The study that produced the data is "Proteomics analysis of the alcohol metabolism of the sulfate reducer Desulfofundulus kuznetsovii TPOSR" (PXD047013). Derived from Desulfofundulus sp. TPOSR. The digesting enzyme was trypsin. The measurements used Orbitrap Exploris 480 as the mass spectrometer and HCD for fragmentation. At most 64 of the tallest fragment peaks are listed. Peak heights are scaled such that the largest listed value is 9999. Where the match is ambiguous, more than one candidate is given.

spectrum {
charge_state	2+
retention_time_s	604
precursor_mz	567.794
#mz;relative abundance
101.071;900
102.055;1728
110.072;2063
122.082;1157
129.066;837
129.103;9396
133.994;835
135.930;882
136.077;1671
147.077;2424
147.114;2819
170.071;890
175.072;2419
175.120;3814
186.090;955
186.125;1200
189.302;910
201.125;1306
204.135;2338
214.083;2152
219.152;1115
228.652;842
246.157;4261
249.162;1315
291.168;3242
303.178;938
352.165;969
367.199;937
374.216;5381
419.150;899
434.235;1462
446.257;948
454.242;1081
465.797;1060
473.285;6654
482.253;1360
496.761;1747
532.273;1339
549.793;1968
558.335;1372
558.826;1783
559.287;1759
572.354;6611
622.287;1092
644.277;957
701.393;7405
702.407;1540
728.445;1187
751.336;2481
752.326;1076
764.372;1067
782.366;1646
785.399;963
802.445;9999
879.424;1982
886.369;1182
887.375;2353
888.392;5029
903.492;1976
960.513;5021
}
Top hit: SSGTTEVVAQR (prob. 0.99)
Mods: none
Theoretical neutral mass: 1133.5677 Da
Bond coverage: 9 of 10
Protein: Bifunctional phosphoglucose/phosphomannose isomerase (SAMN02745219_00584, A0A1M6C3N7)
Precursor neutral mass: 1133.573 Da
Residues whose order the peaks leave open: none
Interpreted peaks:
175.120	y1
303.178	y2
374.216	y3
473.285	y4
572.354	y5
701.393	y6
802.445	y7
903.492	y8
960.513	y9
175.072	b2
214.083	b3-H2O
147.077	a2
101.071	immonium Q
102.055	immonium E